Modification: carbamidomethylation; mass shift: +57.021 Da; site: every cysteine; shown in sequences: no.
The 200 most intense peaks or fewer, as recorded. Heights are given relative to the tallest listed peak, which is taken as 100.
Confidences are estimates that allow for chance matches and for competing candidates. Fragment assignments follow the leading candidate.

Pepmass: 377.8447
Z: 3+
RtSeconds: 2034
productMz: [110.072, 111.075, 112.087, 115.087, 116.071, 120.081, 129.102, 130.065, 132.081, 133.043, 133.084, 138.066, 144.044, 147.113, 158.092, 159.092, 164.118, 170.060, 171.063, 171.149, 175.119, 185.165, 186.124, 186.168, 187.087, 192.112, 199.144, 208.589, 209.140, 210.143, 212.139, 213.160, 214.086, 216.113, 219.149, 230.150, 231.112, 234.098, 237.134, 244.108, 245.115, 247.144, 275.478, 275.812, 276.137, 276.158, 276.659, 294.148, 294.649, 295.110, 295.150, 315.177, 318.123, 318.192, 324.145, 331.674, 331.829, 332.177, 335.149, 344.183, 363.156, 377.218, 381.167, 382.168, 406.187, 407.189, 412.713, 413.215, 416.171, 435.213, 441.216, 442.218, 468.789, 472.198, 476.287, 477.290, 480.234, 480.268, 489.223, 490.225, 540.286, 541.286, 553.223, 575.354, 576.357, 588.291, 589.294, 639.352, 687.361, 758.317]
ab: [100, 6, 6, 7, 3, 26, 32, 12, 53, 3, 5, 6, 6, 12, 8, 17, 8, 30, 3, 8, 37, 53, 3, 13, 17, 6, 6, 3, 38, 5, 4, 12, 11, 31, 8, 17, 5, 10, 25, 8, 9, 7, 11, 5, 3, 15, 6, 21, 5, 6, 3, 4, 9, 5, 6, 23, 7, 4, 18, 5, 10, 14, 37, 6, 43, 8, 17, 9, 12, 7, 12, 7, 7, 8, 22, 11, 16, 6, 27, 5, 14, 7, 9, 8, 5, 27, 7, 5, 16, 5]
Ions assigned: 175.119 y1 +R | 335.149 y2 +C | 406.187 y3 +A | 553.223 y4 +M(ox) | 244.108 b2 +GW | 381.167 b3 +H | 480.234 b4 +V | 158.092 y1-NH3 | 318.123 y2-NH3 | 489.223 y4-CH4SO | 588.291 y5-CH4SO | 687.361 y6-CH4SO | 363.156 b3-H2O | 216.113 a2 | 110.072 imm(H) | 112.087 imm(R-NH3) | 133.043 imm(C(cam)) | 159.092 imm(W) | 111.075 imm(H) M+1 | 382.168 b3 M+1 | 407.189 y3 M+1 | 490.225 y4-CH4SO M+1 | 589.294 y5-CH4SO M+1
Top candidate: GWHVVM(ox)ACR
ID confidence: 99%
Competing matches: none in contention
Theoretical neutral mass: 1130.5114 Da | Mass error: +0.8 ppm | Cleavages seen: 7 of 8 | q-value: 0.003 | Observed mass: 1130.512 Da

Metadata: Sample species: Synechococcus elongatus PCC 7942 = FACHB-805. Conditions of this sample: strain: PCC 7942; material: isolated thylakoid membranes; genotype: wild type; medium: BG11; treatment: growth light (40 µmol photons m-2 s-1); time: 14 days. The sample was digested using trypsin. MS instrument: Q Exactive.